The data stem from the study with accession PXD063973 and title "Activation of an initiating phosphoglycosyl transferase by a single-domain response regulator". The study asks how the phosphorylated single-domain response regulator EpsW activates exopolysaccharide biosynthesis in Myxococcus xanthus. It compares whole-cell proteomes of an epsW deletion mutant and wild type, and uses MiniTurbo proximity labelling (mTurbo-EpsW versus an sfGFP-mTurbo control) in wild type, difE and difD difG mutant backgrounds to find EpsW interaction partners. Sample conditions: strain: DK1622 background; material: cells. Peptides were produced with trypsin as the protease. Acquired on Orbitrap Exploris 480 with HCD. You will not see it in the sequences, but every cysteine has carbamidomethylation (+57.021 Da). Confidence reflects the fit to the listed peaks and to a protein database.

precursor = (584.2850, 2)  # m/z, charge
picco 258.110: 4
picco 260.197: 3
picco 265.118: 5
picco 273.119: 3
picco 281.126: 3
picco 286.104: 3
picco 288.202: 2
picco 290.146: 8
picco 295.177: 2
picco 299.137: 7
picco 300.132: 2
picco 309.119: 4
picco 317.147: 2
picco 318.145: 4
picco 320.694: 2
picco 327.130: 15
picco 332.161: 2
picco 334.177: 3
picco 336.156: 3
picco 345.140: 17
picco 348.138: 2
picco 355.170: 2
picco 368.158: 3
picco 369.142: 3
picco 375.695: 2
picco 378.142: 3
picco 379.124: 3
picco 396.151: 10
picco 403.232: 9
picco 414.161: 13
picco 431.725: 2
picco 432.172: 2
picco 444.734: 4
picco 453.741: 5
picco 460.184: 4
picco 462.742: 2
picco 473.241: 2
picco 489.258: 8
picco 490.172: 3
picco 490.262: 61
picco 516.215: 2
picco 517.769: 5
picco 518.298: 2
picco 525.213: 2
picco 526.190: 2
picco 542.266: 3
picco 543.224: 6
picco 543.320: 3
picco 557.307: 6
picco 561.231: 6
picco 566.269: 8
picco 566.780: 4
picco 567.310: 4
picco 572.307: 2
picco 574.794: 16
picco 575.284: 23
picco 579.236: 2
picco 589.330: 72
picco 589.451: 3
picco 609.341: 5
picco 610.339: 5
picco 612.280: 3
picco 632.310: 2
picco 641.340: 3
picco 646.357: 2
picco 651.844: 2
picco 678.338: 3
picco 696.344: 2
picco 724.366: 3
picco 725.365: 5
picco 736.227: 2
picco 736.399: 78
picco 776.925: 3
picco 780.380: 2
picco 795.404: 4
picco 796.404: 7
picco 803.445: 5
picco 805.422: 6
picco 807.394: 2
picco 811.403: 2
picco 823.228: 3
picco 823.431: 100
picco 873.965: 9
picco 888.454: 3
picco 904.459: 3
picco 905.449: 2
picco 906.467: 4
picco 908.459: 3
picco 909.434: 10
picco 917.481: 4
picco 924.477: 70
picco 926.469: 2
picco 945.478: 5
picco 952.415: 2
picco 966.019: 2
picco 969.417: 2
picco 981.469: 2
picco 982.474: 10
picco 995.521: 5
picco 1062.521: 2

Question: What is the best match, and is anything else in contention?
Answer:
1. DGATSFVSLDR (prob. 99%)

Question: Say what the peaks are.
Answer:
273.119	y2-17
290.146	y2
317.147	a4
318.145	internal TSF-18
327.130	b4-18
334.177	internal SFV
336.156	internal TSF
345.140	b4
403.232	y3
414.161	b5-18
432.172	b5
453.741	y8-18^2+
462.742	y8^2+
489.258	y9-18^2+
490.262	y4
517.769	y10-18^2+
561.231	b6-18
572.307	y5-17
575.284	prec-18^2+
579.236	b6
589.330	y5
736.399	y6
805.422	y7-18
823.431	y7
906.467	y8-18
924.477	y8
995.521	y9

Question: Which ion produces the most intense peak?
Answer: You are looking at y7 at m/z 823.431, which corresponds to the last 7 residues (SFVSLDR), charge 1+.

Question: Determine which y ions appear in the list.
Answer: y2, y3, y4, y5, y6, y7, y8 and y9.